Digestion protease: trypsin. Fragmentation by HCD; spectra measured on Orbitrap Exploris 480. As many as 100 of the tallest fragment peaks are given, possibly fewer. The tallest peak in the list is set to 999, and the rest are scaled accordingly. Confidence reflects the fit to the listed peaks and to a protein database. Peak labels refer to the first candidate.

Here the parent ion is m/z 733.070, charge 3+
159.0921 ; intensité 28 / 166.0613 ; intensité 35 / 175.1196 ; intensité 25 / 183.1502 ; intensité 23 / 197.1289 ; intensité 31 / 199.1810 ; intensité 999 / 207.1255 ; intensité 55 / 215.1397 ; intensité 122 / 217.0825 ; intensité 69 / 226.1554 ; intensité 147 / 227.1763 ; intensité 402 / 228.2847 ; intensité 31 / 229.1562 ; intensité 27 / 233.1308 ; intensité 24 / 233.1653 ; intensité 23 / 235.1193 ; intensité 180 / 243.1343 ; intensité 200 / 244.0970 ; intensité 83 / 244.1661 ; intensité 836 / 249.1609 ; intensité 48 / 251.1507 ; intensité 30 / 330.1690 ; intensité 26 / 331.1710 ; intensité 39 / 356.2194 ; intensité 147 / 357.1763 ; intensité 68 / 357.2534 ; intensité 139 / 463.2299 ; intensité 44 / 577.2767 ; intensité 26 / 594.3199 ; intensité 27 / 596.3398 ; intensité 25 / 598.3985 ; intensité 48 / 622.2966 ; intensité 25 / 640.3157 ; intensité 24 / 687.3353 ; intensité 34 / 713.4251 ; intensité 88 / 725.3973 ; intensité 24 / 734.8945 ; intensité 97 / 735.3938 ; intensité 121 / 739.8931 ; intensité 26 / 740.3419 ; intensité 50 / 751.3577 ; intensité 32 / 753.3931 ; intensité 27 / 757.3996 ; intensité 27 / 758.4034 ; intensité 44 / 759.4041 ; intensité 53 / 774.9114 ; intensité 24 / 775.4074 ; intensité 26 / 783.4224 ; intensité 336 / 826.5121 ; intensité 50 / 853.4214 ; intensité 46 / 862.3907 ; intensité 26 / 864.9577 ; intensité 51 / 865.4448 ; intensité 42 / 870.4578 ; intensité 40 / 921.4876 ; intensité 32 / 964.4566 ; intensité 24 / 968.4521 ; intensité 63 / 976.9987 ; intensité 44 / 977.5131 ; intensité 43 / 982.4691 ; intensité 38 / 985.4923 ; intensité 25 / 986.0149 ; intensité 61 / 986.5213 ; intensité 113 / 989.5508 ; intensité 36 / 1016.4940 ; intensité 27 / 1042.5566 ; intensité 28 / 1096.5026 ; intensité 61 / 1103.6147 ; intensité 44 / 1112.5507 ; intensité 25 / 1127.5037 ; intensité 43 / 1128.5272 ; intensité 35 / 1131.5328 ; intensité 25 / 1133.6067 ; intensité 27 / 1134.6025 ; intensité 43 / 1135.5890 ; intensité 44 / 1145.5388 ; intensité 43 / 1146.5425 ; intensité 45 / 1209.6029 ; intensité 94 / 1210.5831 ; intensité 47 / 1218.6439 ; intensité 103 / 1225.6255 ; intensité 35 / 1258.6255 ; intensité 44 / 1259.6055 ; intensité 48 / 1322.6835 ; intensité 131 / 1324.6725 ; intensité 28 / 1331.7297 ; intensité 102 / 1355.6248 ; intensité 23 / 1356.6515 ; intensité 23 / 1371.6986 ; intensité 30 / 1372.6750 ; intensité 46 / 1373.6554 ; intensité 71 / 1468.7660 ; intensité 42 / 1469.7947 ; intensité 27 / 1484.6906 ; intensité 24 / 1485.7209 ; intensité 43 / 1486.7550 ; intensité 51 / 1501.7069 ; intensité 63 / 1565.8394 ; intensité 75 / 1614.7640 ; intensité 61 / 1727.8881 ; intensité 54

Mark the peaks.
a2 199.1810; int. PH-CO 207.1255; int. LE-CO 215.1397; y2-H2O 226.1554; b2 227.1763; int. PH 235.1193; int. LE 243.1343; y2 244.1661; int. HL 251.1507; b3 356.2194; int. IDQ 357.1763; y3 357.2534; int. PHLD 463.2299; int. PHLDN 577.2767; y5 598.3985; y6 713.4251; y12++ 734.8945; y12++ 13C 735.3938; int. PHLDNY 740.3419; y13-NH3++ 774.9114; y13-NH3++ 13C 775.4074; y13++ 783.4224; y7 826.5121; y14++ 864.9577; y15++ 921.4876; y16-H2O++ 976.9987; b16++ 977.5131; y16++ 986.0149; y16++ 13C 986.5213; y8 989.5508; y17++ 1042.5566; y9 1103.6147; y10 1218.6439; y11 1331.7297; b11 1371.6986; y12 1468.7660; y13 1565.8394; b14 1727.8881

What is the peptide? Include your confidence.
LLELYPHLDNYIDQILPK
Confidence: 0.99
Close rivals: none close

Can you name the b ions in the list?
b2, b3, b11, b14 and b16.

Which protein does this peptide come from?
PUA domain-containing protein (A0A8R1WJB0), residues 29 to 46.

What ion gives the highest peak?
The identity of the m/z 199.1810 peak is a2: the first 2 residues (LL), charge 1+, minus CO.